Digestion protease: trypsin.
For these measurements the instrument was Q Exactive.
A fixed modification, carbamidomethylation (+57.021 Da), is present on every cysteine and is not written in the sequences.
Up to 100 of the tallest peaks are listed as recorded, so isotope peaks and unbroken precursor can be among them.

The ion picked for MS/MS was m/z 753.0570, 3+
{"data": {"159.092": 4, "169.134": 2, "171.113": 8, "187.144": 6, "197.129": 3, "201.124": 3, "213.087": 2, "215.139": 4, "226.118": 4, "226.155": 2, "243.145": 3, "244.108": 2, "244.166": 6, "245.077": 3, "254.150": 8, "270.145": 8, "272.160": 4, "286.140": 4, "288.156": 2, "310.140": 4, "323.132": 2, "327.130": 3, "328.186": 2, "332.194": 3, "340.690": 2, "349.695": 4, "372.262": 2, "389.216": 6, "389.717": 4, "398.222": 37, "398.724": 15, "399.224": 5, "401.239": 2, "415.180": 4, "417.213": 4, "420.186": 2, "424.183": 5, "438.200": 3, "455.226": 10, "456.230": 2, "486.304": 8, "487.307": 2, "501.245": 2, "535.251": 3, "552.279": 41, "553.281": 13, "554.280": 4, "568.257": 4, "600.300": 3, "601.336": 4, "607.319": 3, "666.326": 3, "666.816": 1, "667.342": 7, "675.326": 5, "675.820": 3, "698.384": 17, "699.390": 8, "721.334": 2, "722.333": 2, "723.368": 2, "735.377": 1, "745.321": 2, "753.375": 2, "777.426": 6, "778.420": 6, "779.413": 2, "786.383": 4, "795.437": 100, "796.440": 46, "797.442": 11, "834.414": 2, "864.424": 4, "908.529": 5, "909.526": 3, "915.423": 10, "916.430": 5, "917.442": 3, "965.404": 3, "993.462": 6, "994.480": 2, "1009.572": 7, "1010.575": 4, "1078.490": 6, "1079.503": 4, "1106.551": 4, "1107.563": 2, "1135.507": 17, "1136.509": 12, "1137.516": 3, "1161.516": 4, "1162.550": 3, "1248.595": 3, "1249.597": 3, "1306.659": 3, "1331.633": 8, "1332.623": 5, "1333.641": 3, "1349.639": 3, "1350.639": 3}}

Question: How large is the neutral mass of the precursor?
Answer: From (m/z − 1.00728) × 3 we get 2256.149 Da.

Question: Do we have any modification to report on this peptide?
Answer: No reportable modification.

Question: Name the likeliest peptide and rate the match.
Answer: AVDEKGWEYGITIPPDNKPK
Confidence in the match: 99%
Next best: none found

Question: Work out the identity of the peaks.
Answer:
795.437: y7
796.440: y7 isotope
552.279: PPDNK internal
398.222: y7²⁺
1135.507: b10
698.384: y6
398.724: y7²⁺ isotope
553.281: PPDNK internal isotope
1136.509: b10 isotope
797.442: y7 2nd isotope
915.423: b8
455.226: PDNK internal
486.304: y4
254.150: GIT-H2O internal
171.113: b2
699.390: y6 isotope
1331.633: b12-H2O
1009.572: y9
389.216: y7-H2O²⁺
244.166: y2
777.426: y7-H2O
1078.490: b9
187.144: IT-CO internal
916.430: b8 isotope
675.326: b12²⁺
908.529: y8
399.224: y7²⁺ 2nd isotope
424.183: PPDN internal
215.139: IT internal
415.180: b4
1010.575: y9 isotope
272.160: GIT internal
286.140: b3
568.257: b10²⁺
601.336: y5
554.280: PPDNK internal 2nd isotope
159.092: imm W
786.383: b7
349.695: y6²⁺
310.140: PPD internal
389.717: y7-H2O²⁺ isotope
327.130: PDN internal
1349.639: b12
1350.639: b12 isotope
1249.597: b11 isotope
197.129: IT-H2O internal
600.300: b6
1248.595: b11
245.077: DE internal
1137.516: b10 2nd isotope
243.145: NK internal
909.526: y8 isotope
244.108: GW internal
487.307: y4 isotope
372.262: y3
226.155: y2-H2O
501.245: EKGW internal
213.087: PD internal
340.690: y6-H2O²⁺
456.230: PDNK internal isotope
666.816: b12-NH3²⁺

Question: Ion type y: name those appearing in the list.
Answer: y2, y3, y4, y5, y6, y7, y8 and y9.

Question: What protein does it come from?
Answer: Myoferlin (Myof, Q69ZN7), residues 974 to 993.

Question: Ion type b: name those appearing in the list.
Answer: b2, b3, b4, b6, b7, b8, b9, b10, b11 and b12.

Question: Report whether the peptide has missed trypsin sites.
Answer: Yes: after K5 (1 in all).